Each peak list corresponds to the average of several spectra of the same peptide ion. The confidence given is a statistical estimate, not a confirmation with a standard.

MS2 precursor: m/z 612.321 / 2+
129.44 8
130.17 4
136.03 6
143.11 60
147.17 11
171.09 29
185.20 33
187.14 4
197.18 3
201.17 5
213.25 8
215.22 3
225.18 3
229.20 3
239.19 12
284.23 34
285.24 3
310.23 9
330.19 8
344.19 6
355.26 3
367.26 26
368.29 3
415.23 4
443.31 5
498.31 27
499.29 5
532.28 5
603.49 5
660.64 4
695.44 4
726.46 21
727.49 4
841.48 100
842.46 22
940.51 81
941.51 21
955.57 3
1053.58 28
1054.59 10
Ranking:
1. GLLVDDIMGYK 99%
Chemical formula: C55H90N12O17S | Calculated mass: 1222.6268 Da
Assignments:
  130.17 y1-NH3
  136.03 Imm-Y
  143.11 a2
  147.17 y1
  171.09 b2
  284.23 b3
  310.23 y2
  367.26 y3
  368.29 y3 13C
  498.31 y4 or b5
  603.49 precursor-H2O 2+
  726.46 b7 or y6
  841.48 y7
  842.46 y7 13C
  940.51 y8
  941.51 y8 13C
  1053.58 y9
  1054.59 y9 13C

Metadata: Material from Zea mays was analysed. MS/MS fragmentation: HCD. Low-resolution MS/MS; allow 0.5 m/z on fragment masses.